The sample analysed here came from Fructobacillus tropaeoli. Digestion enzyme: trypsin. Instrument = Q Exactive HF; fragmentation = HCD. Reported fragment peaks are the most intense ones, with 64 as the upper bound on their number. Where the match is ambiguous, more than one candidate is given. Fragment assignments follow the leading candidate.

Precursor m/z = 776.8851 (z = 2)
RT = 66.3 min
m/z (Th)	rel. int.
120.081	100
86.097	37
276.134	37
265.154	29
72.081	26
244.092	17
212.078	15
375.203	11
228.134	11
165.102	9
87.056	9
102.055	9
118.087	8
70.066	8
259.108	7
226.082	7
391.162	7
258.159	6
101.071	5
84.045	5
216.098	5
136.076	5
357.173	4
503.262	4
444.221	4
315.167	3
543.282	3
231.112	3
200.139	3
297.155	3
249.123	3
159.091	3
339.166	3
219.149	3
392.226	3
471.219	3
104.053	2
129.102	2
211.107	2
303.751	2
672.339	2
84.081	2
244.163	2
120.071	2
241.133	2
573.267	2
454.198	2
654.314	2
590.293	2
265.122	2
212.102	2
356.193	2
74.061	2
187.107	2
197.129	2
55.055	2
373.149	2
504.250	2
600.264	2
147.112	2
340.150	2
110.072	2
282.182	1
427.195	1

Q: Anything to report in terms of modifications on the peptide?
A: Modifications to report: none.

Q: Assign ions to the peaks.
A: 72.081 V immonium, 84.045 E-H2O immonium, 86.097 L/I immonium, 87.056 N immonium, 101.071 Q immonium, 102.055 E immonium, 118.087 y1+, 120.081 F immonium, 187.107 internal SV, 200.139 internal QV-CO, 216.098 internal QS, 226.082 internal EN-H2O, 228.134 internal QV, 244.092 internal EN, 259.108 b2-NH3+, 265.154 y2+, 276.134 b2+, 297.155 internal VQS-H2O, 315.167 internal VQS, 356.193 internal QVQ, 373.149 internal NEF-H2O, 375.203 b3+, 391.162 internal NEF, 471.219 internal ENLN, 503.262 b4+, 573.267 b5-NH3+, 590.293 b5+, 672.339 b6-NH3+

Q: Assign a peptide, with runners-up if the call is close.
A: FQVQSVENLNEFV
Match confidence: 0.99
Alternative assignments: nothing close